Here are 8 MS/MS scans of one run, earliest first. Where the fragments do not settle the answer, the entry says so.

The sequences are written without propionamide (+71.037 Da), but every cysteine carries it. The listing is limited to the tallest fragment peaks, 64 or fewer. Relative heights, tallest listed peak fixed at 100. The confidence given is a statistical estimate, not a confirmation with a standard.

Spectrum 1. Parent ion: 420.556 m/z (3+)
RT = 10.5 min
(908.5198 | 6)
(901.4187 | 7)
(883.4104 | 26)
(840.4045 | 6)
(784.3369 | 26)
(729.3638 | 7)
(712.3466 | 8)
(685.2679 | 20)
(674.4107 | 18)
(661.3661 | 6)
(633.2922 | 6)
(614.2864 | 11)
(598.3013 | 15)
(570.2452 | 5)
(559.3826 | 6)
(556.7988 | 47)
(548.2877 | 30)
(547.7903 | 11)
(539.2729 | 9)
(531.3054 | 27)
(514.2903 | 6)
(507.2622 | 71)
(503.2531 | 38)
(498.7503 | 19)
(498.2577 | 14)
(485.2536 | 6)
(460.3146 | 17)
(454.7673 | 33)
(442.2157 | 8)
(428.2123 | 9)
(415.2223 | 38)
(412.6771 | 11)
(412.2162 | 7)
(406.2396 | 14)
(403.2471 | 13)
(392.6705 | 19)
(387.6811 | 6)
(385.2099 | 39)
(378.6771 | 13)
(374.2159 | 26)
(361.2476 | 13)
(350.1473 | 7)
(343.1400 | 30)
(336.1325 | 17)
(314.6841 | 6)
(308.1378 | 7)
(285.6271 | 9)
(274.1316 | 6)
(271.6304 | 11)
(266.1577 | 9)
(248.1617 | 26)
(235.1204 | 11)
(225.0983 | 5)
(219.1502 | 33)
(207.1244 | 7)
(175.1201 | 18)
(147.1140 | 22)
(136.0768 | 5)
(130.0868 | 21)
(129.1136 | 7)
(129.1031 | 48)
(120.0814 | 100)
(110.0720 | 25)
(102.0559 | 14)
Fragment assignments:
102.06 → imm(E)
120.08 → imm(F)
129.11 → imm(R)
175.12 → y1+
219.15 → a2+
266.16 → b4++
308.14 → y5-NH3++
314.68 → b5++
374.22 → y3+
403.25 → b3+
485.25 → y4-H2O+
498.26 → y8-H2O++
498.75 → y8-NH3++
503.25 → y4+
507.26 → y8++
531.31 → b4+
547.79 → y9-H2O++
548.29 → y9-NH3++
556.80 → y9++
614.29 → y5-H2O+
729.36 → y6+
First choice: FVRQPEEAQR [0.99]
Molecular formula: C54H86N18O17 | Backbone bonds with an ion: 8 of 9 | Source protein: 4Fe-4S dicluster domain-containing protein (SAMN02745219_00971, A0A1M6DM77)

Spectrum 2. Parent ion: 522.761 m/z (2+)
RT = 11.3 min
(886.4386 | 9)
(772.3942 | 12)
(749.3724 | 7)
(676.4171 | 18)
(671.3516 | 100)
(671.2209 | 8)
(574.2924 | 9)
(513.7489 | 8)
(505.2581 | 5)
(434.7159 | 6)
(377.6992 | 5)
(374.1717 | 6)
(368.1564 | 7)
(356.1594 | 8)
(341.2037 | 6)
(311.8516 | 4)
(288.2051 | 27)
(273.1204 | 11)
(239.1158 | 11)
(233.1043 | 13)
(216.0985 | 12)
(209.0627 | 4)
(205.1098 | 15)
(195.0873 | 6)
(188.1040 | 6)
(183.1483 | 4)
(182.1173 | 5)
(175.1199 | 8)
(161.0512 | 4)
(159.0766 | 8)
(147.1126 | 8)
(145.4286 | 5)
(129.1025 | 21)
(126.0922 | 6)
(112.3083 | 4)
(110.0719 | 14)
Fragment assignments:
159.08 → b2+
175.12 → y1+
188.10 → internal NT-CO
216.10 → internal NT
273.12 → b3+
288.21 → y2+
356.16 → b4-H2O+
374.17 → b4+
377.70 → y7-H2O++
434.72 → y8-H2O++
513.75 → prec-H2O++
574.29 → y5+
671.35 → y6+
772.39 → y7+
886.44 → y8+
First choice: TGNTPGNDLR [0.99]
Molecular formula: C41H69N15O17 | Backbone bonds with an ion: 6 of 9

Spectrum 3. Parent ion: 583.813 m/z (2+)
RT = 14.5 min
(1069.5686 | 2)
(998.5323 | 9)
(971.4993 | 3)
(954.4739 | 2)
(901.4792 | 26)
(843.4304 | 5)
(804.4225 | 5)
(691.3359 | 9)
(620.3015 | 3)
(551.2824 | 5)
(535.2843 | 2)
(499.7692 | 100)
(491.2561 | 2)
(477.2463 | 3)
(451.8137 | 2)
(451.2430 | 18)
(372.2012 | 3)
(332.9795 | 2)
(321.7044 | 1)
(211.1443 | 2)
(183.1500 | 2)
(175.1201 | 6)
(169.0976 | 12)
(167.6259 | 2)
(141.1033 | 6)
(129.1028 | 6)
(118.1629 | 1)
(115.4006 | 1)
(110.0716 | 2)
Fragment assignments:
141.10 → a2+
169.10 → b2+
175.12 → y1+
183.15 → internal PL-CO
211.14 → internal PL
451.24 → y8++
491.26 → y4+
499.77 → y9++
535.28 → y10++
620.30 → y5+
691.34 → y6+
804.42 → b8+
901.48 → y8+
998.53 → y9+
1069.57 → y10+
First choice: PAPPLAEQSTR [0.99]
Molecular formula: C50H83N15O17 | Backbone bonds with an ion: 8 of 10 | Source protein: ATP synthase subunit beta (atpD, A0A1M6HP77)

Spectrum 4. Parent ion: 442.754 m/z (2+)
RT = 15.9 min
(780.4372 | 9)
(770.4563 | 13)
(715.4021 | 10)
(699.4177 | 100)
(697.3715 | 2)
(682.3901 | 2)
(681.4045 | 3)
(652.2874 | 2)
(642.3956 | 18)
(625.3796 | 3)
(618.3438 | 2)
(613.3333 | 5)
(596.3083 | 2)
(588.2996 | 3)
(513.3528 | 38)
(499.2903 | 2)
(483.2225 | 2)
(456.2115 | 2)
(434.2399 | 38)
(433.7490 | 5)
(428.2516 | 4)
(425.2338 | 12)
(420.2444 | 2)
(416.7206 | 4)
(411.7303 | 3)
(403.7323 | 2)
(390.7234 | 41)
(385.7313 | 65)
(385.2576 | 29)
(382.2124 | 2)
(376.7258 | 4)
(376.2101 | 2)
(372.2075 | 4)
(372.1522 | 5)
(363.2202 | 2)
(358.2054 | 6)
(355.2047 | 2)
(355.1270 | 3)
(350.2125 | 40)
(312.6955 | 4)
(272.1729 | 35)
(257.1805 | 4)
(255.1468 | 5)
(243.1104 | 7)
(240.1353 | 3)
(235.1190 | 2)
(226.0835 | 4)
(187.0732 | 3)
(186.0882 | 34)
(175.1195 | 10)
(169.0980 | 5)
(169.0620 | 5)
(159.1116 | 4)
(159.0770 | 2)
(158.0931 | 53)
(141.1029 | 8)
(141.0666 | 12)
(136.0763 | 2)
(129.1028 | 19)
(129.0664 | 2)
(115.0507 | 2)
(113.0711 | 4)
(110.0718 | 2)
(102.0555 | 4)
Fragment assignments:
102.06 → imm(E)
129.07 → internal AG
158.09 → a2+
159.08 → internal GE-CO
169.06 → b2-NH3+
175.12 → y1+
186.09 → b2+
187.07 → internal GE
226.08 → b3-NH3+
243.11 → b3+
255.15 → y2-NH3+
257.18 → y4++
272.17 → y2+
312.70 → y5-H2O++
350.21 → y6++
355.13 → b4-NH3+
372.15 → b4+
376.73 → y7-H2O++
385.26 → y3+
385.73 → y7++
428.25 → internal GEKI
433.75 → prec-H2O++
434.24 → prec-NH3++
483.22 → b5-NH3+
513.35 → y4+
596.31 → b6-NH3+
613.33 → b6+
642.40 → y5+
681.40 → y6-H2O+
682.39 → y6-NH3+
699.42 → y6+
770.46 → y7+
First choice: NAGEKIPR [0.99]
Molecular formula: C37H65N13O12 | Backbone bonds with an ion: 7 of 7

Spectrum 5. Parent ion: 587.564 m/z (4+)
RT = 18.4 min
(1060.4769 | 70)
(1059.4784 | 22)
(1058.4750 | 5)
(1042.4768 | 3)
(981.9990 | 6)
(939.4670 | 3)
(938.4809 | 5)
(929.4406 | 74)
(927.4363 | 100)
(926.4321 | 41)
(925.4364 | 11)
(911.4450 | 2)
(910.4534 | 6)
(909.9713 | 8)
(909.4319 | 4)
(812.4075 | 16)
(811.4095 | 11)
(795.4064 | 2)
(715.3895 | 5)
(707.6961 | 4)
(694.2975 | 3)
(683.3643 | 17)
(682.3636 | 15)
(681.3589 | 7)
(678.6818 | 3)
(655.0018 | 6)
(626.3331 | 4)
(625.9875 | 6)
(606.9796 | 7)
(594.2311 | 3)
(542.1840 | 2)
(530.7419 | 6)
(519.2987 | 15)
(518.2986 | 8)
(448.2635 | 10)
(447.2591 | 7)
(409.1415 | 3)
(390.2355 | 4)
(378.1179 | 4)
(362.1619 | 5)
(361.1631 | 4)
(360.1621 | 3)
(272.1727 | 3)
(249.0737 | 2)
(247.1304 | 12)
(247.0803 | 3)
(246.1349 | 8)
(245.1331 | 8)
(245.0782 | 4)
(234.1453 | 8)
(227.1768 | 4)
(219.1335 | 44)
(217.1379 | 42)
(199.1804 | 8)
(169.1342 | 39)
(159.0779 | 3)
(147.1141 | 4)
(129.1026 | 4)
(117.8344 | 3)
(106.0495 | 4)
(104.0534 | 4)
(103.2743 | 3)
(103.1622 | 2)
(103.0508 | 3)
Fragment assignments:
199.18 → a2+
227.18 → b2+
272.17 → y2+
606.98 → b18+++
625.99 → y17+++
655.00 → y18+++
678.68 → y19+++
707.70 → y20+++
715.39 → y13++
909.97 → b18++
938.48 → y17++
982.00 → y18++
First choice: ILSASGPYEGHLVRPSD(-h2o)GKEPR [0.10]; or ILSASGPYEGHLVRPS(-h2o)DGKEPR [0.10]; or ILSASGPYEGHLVRPSDGKE(-h2o)PR [0.10]
Positional isomers that this scan does not fully resolve.

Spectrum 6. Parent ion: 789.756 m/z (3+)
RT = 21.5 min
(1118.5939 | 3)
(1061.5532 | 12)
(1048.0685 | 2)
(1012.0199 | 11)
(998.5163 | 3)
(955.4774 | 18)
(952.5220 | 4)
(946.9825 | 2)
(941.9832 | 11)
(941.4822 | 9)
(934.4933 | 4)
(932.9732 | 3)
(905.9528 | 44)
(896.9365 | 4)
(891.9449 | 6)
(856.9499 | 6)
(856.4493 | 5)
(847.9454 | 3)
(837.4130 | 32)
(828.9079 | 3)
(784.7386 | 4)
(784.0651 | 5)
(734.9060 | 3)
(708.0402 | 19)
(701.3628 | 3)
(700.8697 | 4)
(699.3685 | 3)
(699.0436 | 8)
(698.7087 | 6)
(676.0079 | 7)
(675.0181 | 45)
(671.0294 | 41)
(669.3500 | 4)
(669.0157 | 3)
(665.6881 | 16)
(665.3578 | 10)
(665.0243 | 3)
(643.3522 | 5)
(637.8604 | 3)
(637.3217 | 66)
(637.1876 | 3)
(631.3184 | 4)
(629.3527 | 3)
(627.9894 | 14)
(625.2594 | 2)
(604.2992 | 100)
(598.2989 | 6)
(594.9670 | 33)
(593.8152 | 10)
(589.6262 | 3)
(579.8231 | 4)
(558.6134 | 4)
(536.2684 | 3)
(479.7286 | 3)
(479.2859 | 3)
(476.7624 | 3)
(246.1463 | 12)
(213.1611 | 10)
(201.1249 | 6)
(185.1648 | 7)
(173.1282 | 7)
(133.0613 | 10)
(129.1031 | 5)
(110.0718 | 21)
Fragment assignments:
110.07 → imm(H)
133.06 → y1+
246.15 → y2+
476.76 → b8++
479.29 → b4+
593.82 → b10++
643.35 → b11++
699.37 → y13-H2O++
700.87 → b12++
828.91 → b15-NH3++
837.41 → b15++
896.94 → b16-H2O++
905.95 → b16++
934.49 → b8-H2O+
952.52 → b8+
955.48 → b17++
1012.02 → b18++
1061.55 → b19++
First choice: GKHRPQFTPHVDTGDHVIVIN [0.99]
Molecular formula: C105H163N33O30 | Backbone bonds with an ion: 11 of 20

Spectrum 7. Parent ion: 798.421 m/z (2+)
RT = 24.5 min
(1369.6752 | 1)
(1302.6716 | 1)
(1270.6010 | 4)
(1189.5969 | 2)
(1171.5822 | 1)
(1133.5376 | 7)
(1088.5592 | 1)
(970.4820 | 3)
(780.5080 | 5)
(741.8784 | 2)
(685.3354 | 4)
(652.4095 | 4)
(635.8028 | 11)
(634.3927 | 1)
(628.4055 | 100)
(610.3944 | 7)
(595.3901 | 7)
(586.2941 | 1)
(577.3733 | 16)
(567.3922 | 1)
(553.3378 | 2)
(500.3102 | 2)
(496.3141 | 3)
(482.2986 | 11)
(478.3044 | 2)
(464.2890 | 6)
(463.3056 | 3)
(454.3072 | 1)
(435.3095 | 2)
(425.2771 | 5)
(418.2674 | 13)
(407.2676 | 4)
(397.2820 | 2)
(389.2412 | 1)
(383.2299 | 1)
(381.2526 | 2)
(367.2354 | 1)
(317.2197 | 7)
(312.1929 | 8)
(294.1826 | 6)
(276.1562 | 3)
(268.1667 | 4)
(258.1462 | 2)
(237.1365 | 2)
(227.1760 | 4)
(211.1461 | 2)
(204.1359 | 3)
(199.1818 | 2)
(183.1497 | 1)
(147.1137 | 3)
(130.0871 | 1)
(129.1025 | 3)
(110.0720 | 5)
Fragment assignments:
110.07 → imm(H)
129.10 → y1-H2O+
130.09 → y1-NH3+
147.11 → y1+
199.18 → a2+
227.18 → b2+
258.15 → y2-H2O+
276.16 → y2+
389.24 → y3+
435.31 → a4+
463.31 → b4+
635.80 → y10++
685.34 → y11++
741.88 → y12++
970.48 → y8+
1088.56 → b9-H2O+
1133.54 → y9+
1189.60 → b10-H2O+
1270.60 → y10+
1302.67 → b11-H2O+
1369.68 → y11+
First choice: ILVHYDTYTTIEK [0.99]
Molecular formula: C74H114N16O23 | Backbone bonds with an ion: 8 of 12 | Source protein: DRTGG domain-containing protein (SAMN02745219_01242, A0A1M6EMC6)

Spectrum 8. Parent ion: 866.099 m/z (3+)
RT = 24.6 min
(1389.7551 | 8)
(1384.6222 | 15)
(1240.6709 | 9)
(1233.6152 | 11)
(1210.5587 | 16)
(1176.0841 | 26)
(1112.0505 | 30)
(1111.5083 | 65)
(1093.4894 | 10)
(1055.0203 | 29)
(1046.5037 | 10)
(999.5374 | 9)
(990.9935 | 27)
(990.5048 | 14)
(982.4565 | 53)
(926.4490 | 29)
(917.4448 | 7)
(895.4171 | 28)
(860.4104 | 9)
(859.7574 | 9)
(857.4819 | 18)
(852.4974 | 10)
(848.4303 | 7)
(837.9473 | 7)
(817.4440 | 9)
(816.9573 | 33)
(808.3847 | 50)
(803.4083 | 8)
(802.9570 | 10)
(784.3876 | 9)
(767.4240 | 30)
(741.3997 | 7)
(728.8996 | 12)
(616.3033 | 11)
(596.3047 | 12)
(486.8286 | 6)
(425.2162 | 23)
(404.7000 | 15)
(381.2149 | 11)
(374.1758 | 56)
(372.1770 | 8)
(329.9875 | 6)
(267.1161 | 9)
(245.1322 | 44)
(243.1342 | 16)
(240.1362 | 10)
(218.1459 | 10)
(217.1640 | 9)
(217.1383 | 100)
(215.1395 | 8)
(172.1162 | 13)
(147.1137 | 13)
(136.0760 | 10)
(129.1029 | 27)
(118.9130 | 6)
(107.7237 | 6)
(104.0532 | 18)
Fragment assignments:
104.05 → imm(M)
129.10 → y1-H2O+
136.08 → imm(Y)
147.11 → y1+
215.14 → internal LE-CO
217.14 → a2+
218.15 → y2+
243.13 → internal LE
245.13 → b2+
372.18 → internal EIE
374.18 → b3+
381.21 → y3+
404.70 → y7++
596.30 → y5+
616.30 → b5+
741.40 → internal PKIECV
784.39 → y20+++
808.38 → y7+
859.76 → prec-H2O+++
895.42 → y8+
917.44 → y16-H2O++
926.45 → y16++
982.46 → y9+
990.50 → y17++
1046.50 → y18-NH3++
1055.02 → y18++
1093.49 → y10-H2O+
1111.51 → y10+
1176.08 → y20++
1210.56 → y11+
1384.62 → y12+
First choice: MLEIEKPKIECVESSPDNTYAK with an M+1 precursor [0.99]
Molecular formula: C112H183N27O39S2 | Backbone bonds with an ion: 15 of 21 | Source protein: DNA-directed RNA polymerase subunit alpha (rpoA, A0A1M6GAI9)

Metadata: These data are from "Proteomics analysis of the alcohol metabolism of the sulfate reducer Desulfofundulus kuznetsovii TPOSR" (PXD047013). Origin (species): Desulfofundulus sp. TPOSR. Experimental condition: strain: TPOSR (DSM 110707); genome: GCF_011393055.1; material: cells; treatment: lactate (20 mM) as electron donor; time: mid-exponential phase. The protein sample was treated with trypsin for digestion. Run on Orbitrap Exploris 480, fragmented with HCD.